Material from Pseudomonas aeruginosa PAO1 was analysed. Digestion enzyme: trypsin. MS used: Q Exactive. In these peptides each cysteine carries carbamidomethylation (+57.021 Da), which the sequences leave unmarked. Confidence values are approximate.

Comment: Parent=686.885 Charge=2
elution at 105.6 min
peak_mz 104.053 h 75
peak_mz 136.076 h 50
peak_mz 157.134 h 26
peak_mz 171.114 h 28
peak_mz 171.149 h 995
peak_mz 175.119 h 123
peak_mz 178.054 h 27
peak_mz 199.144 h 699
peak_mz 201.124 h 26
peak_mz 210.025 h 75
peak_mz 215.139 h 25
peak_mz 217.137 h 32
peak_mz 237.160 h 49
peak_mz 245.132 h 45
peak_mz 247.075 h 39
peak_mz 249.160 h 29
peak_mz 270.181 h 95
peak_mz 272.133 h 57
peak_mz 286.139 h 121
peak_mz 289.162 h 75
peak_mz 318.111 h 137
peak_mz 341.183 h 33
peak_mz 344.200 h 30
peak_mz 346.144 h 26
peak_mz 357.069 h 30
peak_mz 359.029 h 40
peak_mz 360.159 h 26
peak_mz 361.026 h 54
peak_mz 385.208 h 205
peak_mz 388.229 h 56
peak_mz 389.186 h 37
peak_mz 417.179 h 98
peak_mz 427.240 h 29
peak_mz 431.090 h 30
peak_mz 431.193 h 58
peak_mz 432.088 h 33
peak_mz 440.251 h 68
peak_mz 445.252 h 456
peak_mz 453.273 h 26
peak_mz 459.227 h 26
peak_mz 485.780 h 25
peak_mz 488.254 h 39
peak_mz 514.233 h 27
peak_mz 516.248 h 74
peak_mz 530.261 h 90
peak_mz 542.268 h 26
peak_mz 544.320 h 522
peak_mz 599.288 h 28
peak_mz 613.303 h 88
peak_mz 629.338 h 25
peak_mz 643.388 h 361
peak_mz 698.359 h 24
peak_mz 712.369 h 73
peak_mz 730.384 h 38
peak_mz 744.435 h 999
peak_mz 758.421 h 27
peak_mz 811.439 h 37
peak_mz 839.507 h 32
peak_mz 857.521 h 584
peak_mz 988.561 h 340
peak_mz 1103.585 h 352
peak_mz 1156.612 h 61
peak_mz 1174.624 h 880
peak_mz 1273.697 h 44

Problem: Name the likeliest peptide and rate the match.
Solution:
1. VVADMLTVVGVNR (confident, 99%)

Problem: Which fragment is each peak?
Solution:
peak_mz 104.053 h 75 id imm M
peak_mz 136.076 h 50 id unknown
peak_mz 157.134 h 26 id unknown
peak_mz 171.114 h 28 id int(VA)
peak_mz 171.149 h 995 id a2
peak_mz 175.119 h 123 id y1
peak_mz 178.054 h 27 id unknown
peak_mz 199.144 h 699 id b2
peak_mz 201.124 h 26 id int(TV)
peak_mz 210.025 h 75 id unknown
peak_mz 215.139 h 25 id int(LT)
peak_mz 217.137 h 32 id int(ML-CO)
peak_mz 237.160 h 49 id unknown
peak_mz 245.132 h 45 id int(ML)
peak_mz 247.075 h 39 id int(DM)
peak_mz 249.160 h 29 id unknown
peak_mz 270.181 h 95 id b3
peak_mz 272.133 h 57 id y2-NH3
peak_mz 286.139 h 121 id int(VAD)
peak_mz 289.162 h 75 id y2
peak_mz 318.111 h 137 id int(ADM)
peak_mz 341.183 h 33 id unknown
peak_mz 344.200 h 30 id unknown
peak_mz 346.144 h 26 id unknown
peak_mz 357.069 h 30 id unknown
peak_mz 359.029 h 40 id unknown
peak_mz 360.159 h 26 id int(DML)
peak_mz 361.026 h 54 id unknown
peak_mz 385.208 h 205 id b4
peak_mz 388.229 h 56 id y3
peak_mz 389.186 h 37 id unknown
peak_mz 417.179 h 98 id int(VADM)
peak_mz 427.240 h 29 id y4-H2O
peak_mz 431.090 h 30 id unknown
peak_mz 431.193 h 58 id int(ADML)
peak_mz 432.088 h 33 id unknown
peak_mz 440.251 h 68 id unknown
peak_mz 445.252 h 456 id y4
peak_mz 453.273 h 26 id unknown
peak_mz 459.227 h 26 id unknown
peak_mz 485.780 h 25 id y9-H2O^2
peak_mz 488.254 h 39 id a5
peak_mz 514.233 h 27 id unknown
peak_mz 516.248 h 74 id b5
peak_mz 530.261 h 90 id unknown
peak_mz 542.268 h 26 id unknown
peak_mz 544.320 h 522 id y5
peak_mz 599.288 h 28 id unknown
peak_mz 613.303 h 88 id unknown
peak_mz 629.338 h 25 id b6
peak_mz 643.388 h 361 id y6
peak_mz 698.359 h 24 id unknown
peak_mz 712.369 h 73 id b7-H2O
peak_mz 730.384 h 38 id b7
peak_mz 744.435 h 999 id y7
peak_mz 758.421 h 27 id unknown
peak_mz 811.439 h 37 id b8-H2O
peak_mz 839.507 h 32 id y8-H2O
peak_mz 857.521 h 584 id y8
peak_mz 988.561 h 340 id y9
peak_mz 1103.585 h 352 id y10
peak_mz 1156.612 h 61 id y11-H2O
peak_mz 1174.624 h 880 id y11
peak_mz 1273.697 h 44 id y12

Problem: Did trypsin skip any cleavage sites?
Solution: None present.

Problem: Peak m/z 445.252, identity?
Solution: m/z 445.252 is due to y4, that is, the last 4 residues (GVNR), charge 1+.